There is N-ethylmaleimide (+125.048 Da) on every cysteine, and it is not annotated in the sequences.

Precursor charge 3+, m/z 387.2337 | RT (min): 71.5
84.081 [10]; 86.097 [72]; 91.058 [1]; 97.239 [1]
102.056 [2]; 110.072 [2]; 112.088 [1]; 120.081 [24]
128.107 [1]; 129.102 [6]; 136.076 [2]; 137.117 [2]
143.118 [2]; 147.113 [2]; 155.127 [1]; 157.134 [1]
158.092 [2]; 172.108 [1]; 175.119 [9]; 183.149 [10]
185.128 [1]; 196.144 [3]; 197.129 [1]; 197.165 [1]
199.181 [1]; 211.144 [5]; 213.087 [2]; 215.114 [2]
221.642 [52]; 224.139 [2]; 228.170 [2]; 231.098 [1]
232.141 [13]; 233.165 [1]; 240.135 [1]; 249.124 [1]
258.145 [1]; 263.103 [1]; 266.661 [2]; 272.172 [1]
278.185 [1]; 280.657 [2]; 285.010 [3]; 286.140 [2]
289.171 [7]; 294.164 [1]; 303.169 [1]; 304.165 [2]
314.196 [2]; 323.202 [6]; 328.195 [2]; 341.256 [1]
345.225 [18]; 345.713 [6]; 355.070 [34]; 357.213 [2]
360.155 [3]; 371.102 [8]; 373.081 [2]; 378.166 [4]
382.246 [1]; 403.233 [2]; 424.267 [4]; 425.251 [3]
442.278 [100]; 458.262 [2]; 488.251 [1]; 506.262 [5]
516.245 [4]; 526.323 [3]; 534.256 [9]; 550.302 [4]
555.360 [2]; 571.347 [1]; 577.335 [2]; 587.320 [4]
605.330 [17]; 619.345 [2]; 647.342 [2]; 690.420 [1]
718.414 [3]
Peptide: VKETFLPIGR
Confidence in the match: high
Modified residues: none | Chemical formula: C54H90N14O14 | Calculated monoisotopic mass: 1158.6761 Da | Share of listed intensity explained: 71% | Bonds covered: 8 of 9 | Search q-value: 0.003 | Protein match: Ethanolamine kinase (eas, P54352) | Protein positions: 343-352 | Species: Drosophila melanogaster
Fragment annotation:
K-NH3 immonium 84.08
L/I immonium 86.10
E immonium 102.06
R-NH3 immonium 112.09
F immonium 120.08
y(1)-NH3 158.09
y(1) 175.12
b(2)-NH3 211.14
internal-ET-H2O 213.09
y(2)-NH3 215.11
y(4)^2 221.64
b(2) 228.17
internal-ET 231.10
y(2) 232.14
internal-KE-H2O 240.14
internal-TF 249.12
internal-KE 258.15
y(5)^2 278.19
b(5)-H2O^2 294.16
b(5)^2 303.17
y(3)-NH3 328.20
y(3) 345.23
b(3) 357.21
internal-ETF-H2O 360.16
internal-ETF 378.17
y(4)-H2O 424.27
y(4)-NH3 425.25
y(4) 442.28
b(4) 458.26
internal-KETF 506.26
y(5) 555.36
a(5) 577.34
b(5)-H2O 587.32
b(5) 605.33
a(6) 690.42
b(6) 718.41

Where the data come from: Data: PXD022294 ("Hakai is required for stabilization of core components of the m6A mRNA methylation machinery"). Organism of origin: Drosophila melanogaster. The protein sample was treated with trypsin for digestion. Tandem mass spectra were obtained on Q Exactive Plus by means of HCD fragmentation.